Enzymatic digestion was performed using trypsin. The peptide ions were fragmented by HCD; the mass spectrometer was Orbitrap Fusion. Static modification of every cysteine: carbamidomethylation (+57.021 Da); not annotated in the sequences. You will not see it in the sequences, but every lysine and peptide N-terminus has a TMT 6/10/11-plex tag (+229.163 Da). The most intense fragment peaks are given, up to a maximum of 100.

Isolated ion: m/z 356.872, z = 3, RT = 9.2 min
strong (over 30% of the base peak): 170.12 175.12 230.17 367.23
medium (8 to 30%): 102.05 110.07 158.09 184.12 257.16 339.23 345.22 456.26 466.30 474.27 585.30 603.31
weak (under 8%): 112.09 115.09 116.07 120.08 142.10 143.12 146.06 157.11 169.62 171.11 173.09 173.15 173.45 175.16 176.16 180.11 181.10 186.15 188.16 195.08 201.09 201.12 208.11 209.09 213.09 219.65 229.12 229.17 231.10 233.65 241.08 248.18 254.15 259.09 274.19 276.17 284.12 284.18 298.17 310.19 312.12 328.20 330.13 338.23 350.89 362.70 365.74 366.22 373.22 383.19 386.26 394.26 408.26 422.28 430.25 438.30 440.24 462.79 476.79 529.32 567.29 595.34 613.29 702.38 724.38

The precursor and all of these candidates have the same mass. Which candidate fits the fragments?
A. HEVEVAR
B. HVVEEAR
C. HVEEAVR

HVEEAVR, labeled C. b and y ions matched: 10 for A, 7 for B and 14 for C.

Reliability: very strong, 99%
Peak labels:
b1+: 367.23
intact tag: 230.17
y1+: 175.12
y4+: 474.27
y5+: 603.31
a1+: 339.23
y3+: 345.22
b1++: 184.12
y5-H2O+: 585.30
immonium H: 110.07
b2+: 466.30
immonium E: 102.05
y2-NH3+: 257.16
y1-NH3+: 158.09
y4-H2O+: 456.26
y2+: 274.19
internal AV-CO: 143.12
internal EA: 201.09
internal EEA: 330.13
y3-NH3+: 328.20
b3+: 595.34
internal AV: 171.11
internal EEA-H2O: 312.12
b3++: 298.17
y6+: 702.38
internal EE: 259.09
internal VE-CO: 201.12
immonium R-NH3: 112.09
a2+: 438.30
internal EE-H2O: 241.08
internal VE: 229.12
b4++: 362.70
b2++: 233.65
internal EE-CO: 231.10
internal EA-CO: 173.09
b4+: 724.38
y1-H2O+: 157.11